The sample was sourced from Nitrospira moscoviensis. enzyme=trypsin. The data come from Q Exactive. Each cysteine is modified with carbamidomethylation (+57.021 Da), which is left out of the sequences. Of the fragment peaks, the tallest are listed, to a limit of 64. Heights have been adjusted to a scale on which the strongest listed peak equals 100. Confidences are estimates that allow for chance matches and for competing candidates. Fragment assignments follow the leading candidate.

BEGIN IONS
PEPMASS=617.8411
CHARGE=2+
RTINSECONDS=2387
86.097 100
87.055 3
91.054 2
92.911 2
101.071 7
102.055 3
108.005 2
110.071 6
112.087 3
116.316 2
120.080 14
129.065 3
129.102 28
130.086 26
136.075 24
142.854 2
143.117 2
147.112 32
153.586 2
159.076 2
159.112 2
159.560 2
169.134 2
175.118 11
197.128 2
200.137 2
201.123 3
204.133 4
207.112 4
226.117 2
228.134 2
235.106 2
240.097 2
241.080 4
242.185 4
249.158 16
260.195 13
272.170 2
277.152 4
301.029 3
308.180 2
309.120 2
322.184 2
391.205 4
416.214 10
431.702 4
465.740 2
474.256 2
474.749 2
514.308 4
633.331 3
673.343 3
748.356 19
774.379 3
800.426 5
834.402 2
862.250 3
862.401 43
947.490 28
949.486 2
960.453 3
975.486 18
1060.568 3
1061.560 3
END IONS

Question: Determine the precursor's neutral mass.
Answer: A neutral mass of 1233.668 Da follows from (m/z − 1.00728) × 2.

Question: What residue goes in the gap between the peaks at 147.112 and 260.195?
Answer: gap=113.083; residue=leucine or isoleucine (L/I); residue mass=113.084

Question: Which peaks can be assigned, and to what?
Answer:
147.112	y1
260.195	y2
235.106	b2
391.205	b3
633.331	b5
748.356	b6
862.401	b7
431.702	b7(2+)
975.486	b8
129.102	y1-18
130.086	y1-17
242.185	y2-18
207.112	a2
834.402	a7
947.490	a8
200.137	NI-28 internal
228.134	NI internal
86.097	immonium L/I
87.055	immonium N
102.055	immonium E
112.087	immonium R-17
136.075	immonium Y

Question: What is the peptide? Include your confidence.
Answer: AYRLEDNIIK (secure)

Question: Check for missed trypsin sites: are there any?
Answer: No cut occurred after R3, so the count is 1.

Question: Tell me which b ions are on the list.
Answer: b2, b3, b5, b6, b7 and b8.

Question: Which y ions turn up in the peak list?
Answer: y1 and y2.